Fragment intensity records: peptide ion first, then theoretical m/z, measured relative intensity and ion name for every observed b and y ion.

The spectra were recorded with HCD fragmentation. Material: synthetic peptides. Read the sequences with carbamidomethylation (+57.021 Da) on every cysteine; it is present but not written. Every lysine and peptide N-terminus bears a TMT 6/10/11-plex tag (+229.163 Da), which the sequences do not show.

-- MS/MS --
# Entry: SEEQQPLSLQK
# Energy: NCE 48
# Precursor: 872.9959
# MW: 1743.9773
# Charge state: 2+
mass/charge;Relative intensity %;annotation
317.202;88;b1
376.276;55;y1
446.245;100;b2
504.334;25;y2
575.287;79;b3
617.418;8;y3
703.346;42;b4
704.450;5;y4
817.534;1;y5
831.405;20;b5
914.587;3;y6
928.457;2;b6

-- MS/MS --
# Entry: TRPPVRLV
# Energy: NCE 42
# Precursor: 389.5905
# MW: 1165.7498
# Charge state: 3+
mass/charge;Relative intensity %;annotation
118.086;18;y1
231.170;18;y2
244.163;65;b2++
292.200;10;y5++
292.690;66;b3++
331.218;61;b1
340.726;16;y6++
341.216;24;b4++
387.271;42;y3
390.750;26;b5++
418.777;5;y7++
486.340;35;y4
487.319;15;b2
583.393;100;y5
680.445;58;y6
780.493;3;b5

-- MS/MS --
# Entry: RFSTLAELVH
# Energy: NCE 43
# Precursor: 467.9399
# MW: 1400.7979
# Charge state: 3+
mass/charge;Relative intensity %;annotation
156.077;100;y1
193.639;2;b1++
255.145;5;y2
310.690;2;b3++
361.213;10;b4++
386.271;4;b1
417.755;24;b5++
453.274;33;b6++
517.795;33;b7++
574.337;2;b8++
620.372;1;b3
721.419;7;b4
834.503;11;b5
905.541;15;b6
1034.583;27;b7

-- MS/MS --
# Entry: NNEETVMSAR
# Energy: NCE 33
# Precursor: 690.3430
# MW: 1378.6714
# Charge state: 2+
mass/charge;Relative intensity %;annotation
175.119;100;y1
246.156;15;y2
333.188;14;y3
344.213;36;b1
458.256;18;b2
464.229;14;y4
563.297;10;y5
587.299;37;b3
664.345;42;y6
716.341;45;b4
793.387;31;y7
817.389;52;b5
916.457;71;b6
922.430;15;y8
1036.473;35;y9
1047.498;37;b7
1134.530;22;b8
1205.567;21;b9